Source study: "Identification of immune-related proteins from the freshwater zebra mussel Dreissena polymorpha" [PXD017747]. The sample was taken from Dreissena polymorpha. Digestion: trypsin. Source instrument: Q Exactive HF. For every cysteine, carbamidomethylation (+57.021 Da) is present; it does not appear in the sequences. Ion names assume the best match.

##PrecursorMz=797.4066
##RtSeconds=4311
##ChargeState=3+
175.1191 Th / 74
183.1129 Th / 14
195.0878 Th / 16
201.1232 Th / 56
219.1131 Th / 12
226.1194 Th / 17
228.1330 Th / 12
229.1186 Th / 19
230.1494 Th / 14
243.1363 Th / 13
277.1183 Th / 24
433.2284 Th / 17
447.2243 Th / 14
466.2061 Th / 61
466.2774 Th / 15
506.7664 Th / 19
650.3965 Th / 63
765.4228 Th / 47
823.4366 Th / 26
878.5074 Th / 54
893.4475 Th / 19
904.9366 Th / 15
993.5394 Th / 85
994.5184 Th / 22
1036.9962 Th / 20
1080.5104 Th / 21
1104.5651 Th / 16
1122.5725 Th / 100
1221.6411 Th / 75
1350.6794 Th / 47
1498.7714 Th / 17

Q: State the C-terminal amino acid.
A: Arginine, written R.

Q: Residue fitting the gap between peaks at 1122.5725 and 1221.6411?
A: Peak-to-peak difference 99.0686; matches valine (V), residue mass 99.0684.

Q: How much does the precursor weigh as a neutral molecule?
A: 2389.198 Da; that is (m/z − 1.00728) times 3.

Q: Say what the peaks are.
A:
- 175.1191: y1
- 466.2774: y3
- 650.3965: y5
- 765.4228: y6
- 878.5074: y7
- 993.5394: y8
- 1122.5725: y9
- 1221.6411: y10
- 1350.6794: y11
- 195.0878: b2
- 466.2061: b5
- 893.4475: b9
- 447.2243: b9(2+)
- 1104.5651: y9-18
- 201.1232: int(DI-28)
- 219.1131: int(AF)
- 229.1186: int(DI)
- 277.1183: int(FE)

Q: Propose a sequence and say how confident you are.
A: HGDGVKDIAFEVEDLDAIYKR (prob. 99%)

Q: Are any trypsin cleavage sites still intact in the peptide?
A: Yes, 2; the enzyme did not cut after K6 and K20.

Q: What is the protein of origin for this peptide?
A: 4-hydroxyphenylpyruvate dioxygenase (DPMN_100231, A0A9D4LGE7), residues 90 to 110.

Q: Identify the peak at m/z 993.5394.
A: Peak at m/z 993.5394, assigned y8: the last 8 residues (DLDAIYKR), charge 1+.

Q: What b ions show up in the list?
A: b2, b5 and b9.